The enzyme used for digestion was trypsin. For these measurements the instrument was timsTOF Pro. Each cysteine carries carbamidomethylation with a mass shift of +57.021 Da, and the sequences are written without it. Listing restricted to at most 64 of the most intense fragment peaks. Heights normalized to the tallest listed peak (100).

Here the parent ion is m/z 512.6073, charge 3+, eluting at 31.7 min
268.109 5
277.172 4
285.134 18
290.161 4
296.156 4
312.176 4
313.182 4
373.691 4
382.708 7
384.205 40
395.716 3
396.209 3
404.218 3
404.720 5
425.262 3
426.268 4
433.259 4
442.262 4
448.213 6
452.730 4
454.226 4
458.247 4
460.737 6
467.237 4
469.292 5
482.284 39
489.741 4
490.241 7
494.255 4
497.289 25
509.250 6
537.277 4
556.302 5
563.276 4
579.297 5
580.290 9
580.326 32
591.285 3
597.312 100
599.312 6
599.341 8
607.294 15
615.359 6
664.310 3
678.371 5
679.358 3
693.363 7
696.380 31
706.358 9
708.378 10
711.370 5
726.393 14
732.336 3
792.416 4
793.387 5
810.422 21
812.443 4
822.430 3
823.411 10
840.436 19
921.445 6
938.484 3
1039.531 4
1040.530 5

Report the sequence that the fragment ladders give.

The neutral mass of the precursor (m/z 512.6073, 3+) is 1534.800 Da.

y series, C-terminal residue first, counted from water plus a proton (19.018):
y2 312.176: +293.158 = a gap that fits H + R (order open)
y3 425.262: +113.086 = L/I
y4 482.284: +57.022 = G
y5 597.312: +115.028 = D
y6 696.380: +99.068 = V
y7 810.422: +114.042 = N
y8 938.484: +128.062 = Q
y9 1039.531: +101.047 = T
From the final y ion to the full peptide (MH+): 496.28 = a gap (residues unknown)

Stepping through the b ions from the N-terminus, beginning from a proton (1.007):
b2 285.134: +284.127 = a gap that fits F + H (order open)
b3 384.205: +99.071 = V
b4 497.289: +113.084 = L/I
b6 726.393: +229.104 = a gap that fits Q + T (order open)
b7 840.436: +114.043 = N

Reading, N- to C-terminus: (284.127 Da)VLTQNVDGL(293.158 Da) (unresolved stretches are given as masses). Each L may be isoleucine.

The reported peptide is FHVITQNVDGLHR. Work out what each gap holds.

FH weighs 284.127, for the gap of 284.127.
HR weighs 293.160, for the gap of 293.158.
Whole peptide: calculated 1534.800 Da, measured 1534.800.

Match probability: 99%
Fragment annotation:
- 285.134: b2
- 312.176: y2
- 384.205: b3
- 425.262: y3
- 460.737: y8-H2O^2
- 469.292: a4
- 482.284: y4
- 497.289: b4
- 579.297: y5-H2O
- 580.290: y5-NH3
- 580.326: b5-H2O
- 597.312: y5
- 678.371: y6-H2O
- 679.358: y6-NH3
- 696.380: y6
- 708.378: b6-H2O
- 726.393: b6
- 792.416: y7-H2O
- 810.422: y7
- 812.443: a7
- 822.430: b7-H2O
- 823.411: b7-NH3
- 840.436: b7
- 938.484: y8
- 1039.531: y9